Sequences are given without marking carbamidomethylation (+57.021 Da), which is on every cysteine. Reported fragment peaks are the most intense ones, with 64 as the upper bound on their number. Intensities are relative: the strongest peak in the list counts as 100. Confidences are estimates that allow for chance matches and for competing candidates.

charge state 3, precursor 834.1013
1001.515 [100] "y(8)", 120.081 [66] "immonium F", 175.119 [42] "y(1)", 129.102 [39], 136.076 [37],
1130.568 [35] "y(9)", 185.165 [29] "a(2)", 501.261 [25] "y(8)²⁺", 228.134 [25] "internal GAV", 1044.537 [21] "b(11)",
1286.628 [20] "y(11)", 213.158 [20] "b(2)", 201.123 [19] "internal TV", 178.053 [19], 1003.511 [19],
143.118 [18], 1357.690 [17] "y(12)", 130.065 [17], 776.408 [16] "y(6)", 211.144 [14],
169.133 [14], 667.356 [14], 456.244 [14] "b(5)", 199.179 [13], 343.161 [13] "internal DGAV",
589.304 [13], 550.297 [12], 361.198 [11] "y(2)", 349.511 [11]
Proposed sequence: VLDGAVAVFDGVAGVEPQSQTVWR, fairly confident
Modifications: none
Calculated mass: 2499.2758 Da
Matched intensity: 66%
Cleavages seen: 10 of 23
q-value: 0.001

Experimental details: Conditions of this sample: material: tomb wall material. Peptides were produced with trypsin as the protease. Acquisition instrument: Orbitrap Exploris 480.